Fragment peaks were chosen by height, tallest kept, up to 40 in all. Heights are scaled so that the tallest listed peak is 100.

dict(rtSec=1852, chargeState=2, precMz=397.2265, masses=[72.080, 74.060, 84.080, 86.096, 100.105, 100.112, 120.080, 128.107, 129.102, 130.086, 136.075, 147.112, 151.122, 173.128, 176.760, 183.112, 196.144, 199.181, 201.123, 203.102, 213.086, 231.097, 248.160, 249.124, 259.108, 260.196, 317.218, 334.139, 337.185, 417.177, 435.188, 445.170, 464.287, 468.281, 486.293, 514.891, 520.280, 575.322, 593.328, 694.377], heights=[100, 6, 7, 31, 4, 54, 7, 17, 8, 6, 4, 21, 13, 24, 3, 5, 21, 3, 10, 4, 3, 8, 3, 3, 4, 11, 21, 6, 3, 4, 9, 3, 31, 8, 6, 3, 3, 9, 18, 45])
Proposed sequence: VTEFGLK
Assignment confidence: near certain, 99%
Elemental formula: C37H60N8O11; Share of listed intensity explained: 71%; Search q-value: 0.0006; Taxon: Arabidopsis thaliana; Order taken from the database: none
Annotated peaks: 72.080 -> Imm-V, 74.060 -> Imm-T, 84.080 -> Imm-K-NH3, 86.096 -> Imm-L/I, 120.080 -> Imm-F, 129.102 -> y1-H2O, 130.086 -> y1-NH3, 147.112 -> y1, 173.128 -> a2, 183.112 -> b2-H2O, 201.123 -> b2, 203.102 -> int(TE-CO), 213.086 -> int(TE-H2O), 231.097 -> int(TE), 260.196 -> y2, 317.218 -> y3, 334.139 -> int(EFG), 435.188 -> int(TEFG), 464.287 -> y4, 575.322 -> y5-H2O, 593.328 -> y5, 694.377 -> y6

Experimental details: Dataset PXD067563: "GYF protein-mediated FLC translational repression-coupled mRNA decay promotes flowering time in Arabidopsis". Species: Arabidopsis thaliana. Sample conditions: material: seedlings; time: 1 week old; genotype: wild type; treatment: GFP-Trap pull-down; extract: GFP-Trap immunoprecipitate, on-bead digest. The proteins underwent trypsin digestion. Peptides were fragmented with HCD and the spectra were recorded on Orbitrap Eclipse.